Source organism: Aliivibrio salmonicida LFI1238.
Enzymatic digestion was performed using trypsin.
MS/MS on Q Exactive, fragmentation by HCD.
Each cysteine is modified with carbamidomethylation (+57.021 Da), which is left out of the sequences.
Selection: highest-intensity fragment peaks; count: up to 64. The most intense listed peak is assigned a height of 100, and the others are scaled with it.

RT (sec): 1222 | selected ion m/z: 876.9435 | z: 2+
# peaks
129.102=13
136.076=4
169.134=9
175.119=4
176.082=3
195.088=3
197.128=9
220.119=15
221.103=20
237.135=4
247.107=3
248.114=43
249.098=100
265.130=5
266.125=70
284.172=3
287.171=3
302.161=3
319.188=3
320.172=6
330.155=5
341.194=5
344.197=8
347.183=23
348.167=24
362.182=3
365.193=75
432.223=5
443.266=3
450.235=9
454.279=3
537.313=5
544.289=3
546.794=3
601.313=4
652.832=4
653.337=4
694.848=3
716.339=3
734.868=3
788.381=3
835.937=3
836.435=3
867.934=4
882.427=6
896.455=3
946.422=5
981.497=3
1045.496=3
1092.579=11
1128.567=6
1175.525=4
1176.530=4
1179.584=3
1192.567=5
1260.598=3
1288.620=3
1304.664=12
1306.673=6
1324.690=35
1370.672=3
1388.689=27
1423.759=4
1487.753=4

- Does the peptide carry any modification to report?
  Yes: oxidation on M11.

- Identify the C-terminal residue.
  Lysine, written K.

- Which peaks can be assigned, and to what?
  y1-H2O = 129.102 | int(VP-CO) = 169.134 | int(GH) = 195.088 | int(VP) = 197.128 | int(HV) = 237.135 | b2-H2O = 248.114 | b2-NH3 = 249.098 | b2 = 266.125 | y2 = 284.172 | y3 = 341.194 | int(PVF) = 344.197 | b3-H2O = 347.183 | b3-NH3 = 348.167 | b3 = 365.193 | int(VPVF) = 443.266 | y4 = 454.279 | y5-CH4SO = 537.313 | b5-NH3 = 544.289 | y5 = 601.313 | y12++ = 694.848 | y6 = 716.339 | precursor-H2O++ = 867.934 | y8-CH4SO = 882.427 | y8 = 946.422 | y9-CH4SO = 981.497 | y9 = 1045.496 | y10-CH4SO = 1128.567 | y10 = 1192.567 | y12-CH4SO = 1324.690 | y12-H2O = 1370.672 | y12 = 1388.689 | y13-CH4SO = 1423.759 | y13 = 1487.753

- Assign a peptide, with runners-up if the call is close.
  QHVPVFVTEDM(ox)IGHK 99%

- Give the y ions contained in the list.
  y2, y3, y4, y5, y6, y8, y9, y10, y12 and y13.

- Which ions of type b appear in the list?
  b2 and b3.